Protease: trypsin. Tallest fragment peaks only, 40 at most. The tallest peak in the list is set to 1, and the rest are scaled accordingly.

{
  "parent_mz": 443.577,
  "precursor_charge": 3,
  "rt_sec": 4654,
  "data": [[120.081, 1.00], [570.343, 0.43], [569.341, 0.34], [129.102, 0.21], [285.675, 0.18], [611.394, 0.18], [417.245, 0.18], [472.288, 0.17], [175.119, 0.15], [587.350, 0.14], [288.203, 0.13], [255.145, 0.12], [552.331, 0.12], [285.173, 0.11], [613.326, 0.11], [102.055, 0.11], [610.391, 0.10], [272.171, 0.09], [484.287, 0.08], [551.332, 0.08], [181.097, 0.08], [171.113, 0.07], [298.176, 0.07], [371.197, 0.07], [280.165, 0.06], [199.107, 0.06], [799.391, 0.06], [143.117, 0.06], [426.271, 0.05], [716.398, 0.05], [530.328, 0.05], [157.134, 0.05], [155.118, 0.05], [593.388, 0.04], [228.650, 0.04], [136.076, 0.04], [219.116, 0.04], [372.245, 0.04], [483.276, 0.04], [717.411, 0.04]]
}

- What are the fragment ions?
  102.055 = imm E, 120.081 = b2-NH3^2, 143.117 = internal GL-CO, 171.113 = internal GL, 175.119 = y1, 285.173 = y5-H2O^2, 288.203 = y2, 417.245 = y3, 484.287 = b4, 530.328 = y4, 569.341 = y5-H2O, 587.350 = y5, 613.326 = b5, 716.398 = y6, 799.391 = b7

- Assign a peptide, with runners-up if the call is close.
  VRDLEEGLELR
Est. probability: 99%

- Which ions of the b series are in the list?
  b4, b5 and b7.